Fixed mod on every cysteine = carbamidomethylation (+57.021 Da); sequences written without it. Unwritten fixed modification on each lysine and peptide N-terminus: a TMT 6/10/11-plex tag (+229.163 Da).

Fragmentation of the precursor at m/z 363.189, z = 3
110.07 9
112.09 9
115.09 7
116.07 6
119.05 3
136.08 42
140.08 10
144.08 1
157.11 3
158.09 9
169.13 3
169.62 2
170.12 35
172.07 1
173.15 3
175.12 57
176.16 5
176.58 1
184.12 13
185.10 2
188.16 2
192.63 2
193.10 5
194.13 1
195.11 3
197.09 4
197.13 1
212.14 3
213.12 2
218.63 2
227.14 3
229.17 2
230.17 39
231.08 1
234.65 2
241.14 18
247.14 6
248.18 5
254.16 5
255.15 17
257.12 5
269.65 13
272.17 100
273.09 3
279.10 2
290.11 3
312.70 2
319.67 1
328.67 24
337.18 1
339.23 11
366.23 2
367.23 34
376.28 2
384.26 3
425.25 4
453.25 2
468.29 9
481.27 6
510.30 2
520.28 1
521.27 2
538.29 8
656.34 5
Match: HNGYDPR (85%)
Modifications: only the fixed ones
Chemical formula: C44[13C]4H71N14[15N]O14
Monoisotopic mass: 1086.5409 Da
Bonds covered: 5 of 6
Residues the ladder does not order: Y4-D5
Peaks accounted for:
272.17,y2
175.12,y1
136.08,imm(Y)
230.17,whole tag
367.23,b1
241.14,b2^2
255.15,y2-NH3
269.65,b3^2
184.12,b1^2
339.23,a1
110.07,imm(H)
158.09,y1-NH3
112.09,imm(R-NH3)
538.29,b3
481.27,b2
254.16,y2-H2O
157.11,y1-H2O
521.27,b3-NH3
279.10,int YD
510.30,a3
144.08,int NG-CO
520.28,b3-H2O
172.07,int NG

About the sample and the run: The analysed material came from Mus musculus. Proteomics of mouse muscle with chronic mTORC1 stimulation through muscle-specific Tsc1 deletion, with or without PKB/Akt stimulation, compared with controls. The study tests how mTORC1 drives ubiquitin-proteasome system stimulation and muscle atrophy. Digest: trypsin. Tandem mass spectra were obtained on Q Exactive HF.